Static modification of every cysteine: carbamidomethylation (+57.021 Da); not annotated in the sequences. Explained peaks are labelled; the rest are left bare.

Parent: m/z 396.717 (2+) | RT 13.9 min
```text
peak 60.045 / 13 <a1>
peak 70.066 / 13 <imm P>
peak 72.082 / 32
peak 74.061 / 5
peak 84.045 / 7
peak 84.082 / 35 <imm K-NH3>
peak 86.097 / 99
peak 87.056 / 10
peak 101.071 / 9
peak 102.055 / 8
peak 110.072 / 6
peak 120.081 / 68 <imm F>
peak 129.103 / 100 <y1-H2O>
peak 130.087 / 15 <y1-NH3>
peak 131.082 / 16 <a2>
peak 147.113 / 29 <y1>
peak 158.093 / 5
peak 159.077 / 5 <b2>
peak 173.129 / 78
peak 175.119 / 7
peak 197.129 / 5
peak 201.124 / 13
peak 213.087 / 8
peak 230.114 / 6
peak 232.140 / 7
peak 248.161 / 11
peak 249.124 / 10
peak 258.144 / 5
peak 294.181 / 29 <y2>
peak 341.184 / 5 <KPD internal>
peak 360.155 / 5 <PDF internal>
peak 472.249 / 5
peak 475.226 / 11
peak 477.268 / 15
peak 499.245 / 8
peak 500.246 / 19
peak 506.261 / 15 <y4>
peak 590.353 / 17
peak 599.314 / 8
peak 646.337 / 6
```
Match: SAKPDFK
Estimated probability: 95%
Mods: none
Molecular formula: C36H57N9O11
Monoisotopic mass: 791.4178 Da
Intensity explained: 45%
Measured neutral mass: 791.419 Da

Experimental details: The protein sample was treated with trypsin for digestion. Fragment ions were generated by HCD.